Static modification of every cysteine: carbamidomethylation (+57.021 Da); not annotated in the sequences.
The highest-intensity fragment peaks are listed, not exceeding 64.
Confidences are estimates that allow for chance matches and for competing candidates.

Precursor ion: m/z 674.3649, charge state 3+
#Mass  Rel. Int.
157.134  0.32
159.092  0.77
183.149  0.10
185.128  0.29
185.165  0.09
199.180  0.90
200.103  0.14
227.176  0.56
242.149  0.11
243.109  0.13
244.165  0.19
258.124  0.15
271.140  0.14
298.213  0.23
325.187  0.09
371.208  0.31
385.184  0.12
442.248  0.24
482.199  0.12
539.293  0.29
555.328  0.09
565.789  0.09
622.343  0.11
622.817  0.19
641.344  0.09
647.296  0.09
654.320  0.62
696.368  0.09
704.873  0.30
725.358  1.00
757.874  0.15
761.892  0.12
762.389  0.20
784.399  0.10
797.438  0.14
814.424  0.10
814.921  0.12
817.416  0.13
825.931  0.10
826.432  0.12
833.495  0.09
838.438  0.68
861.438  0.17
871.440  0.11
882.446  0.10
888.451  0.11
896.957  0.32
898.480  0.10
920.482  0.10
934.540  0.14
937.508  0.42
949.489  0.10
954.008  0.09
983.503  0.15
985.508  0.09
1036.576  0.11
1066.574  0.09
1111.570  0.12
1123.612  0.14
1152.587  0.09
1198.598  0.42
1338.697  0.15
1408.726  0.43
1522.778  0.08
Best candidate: ALWALQGGTSVVIAN(deam)GTHPK [99%]
Chemical formula: C91H145N25O27
Theoretical neutral mass: 2020.0742 Da
Mass error: -0.6 ppm
Intensity explained: 49%
Organism: Homo sapiens
Peak identities:
157.13 a(2)
159.09 Imm-W
185.13 b(2)
242.15 int(LQ)
243.11 int(QGG)
244.17 y(2)
258.12 int(WA)
371.21 b(3)
442.25 b(4)
539.29 y(5)
555.33 b(5)
641.34 y(13) 2+
654.32 y(6)
725.36 y(7)
797.44 b(8)
838.44 y(8)
898.48 b(9)
920.48 y(9)-NH3
937.51 y(9)
985.51 b(10)
1036.58 y(10)
1066.57 b(11)-H2O
1123.61 y(11)
1338.70 y(14)
1522.78 b(16)-NH3

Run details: The sample was taken from Homo sapiens. Sample details: run type: fraction series; strain: Hep3B; material: cells; health: hepatocellular carcinoma; method: Q Exactive, data-dependent LC-MS/MS; fraction: fraction 15. Method used for fragmentation: HCD.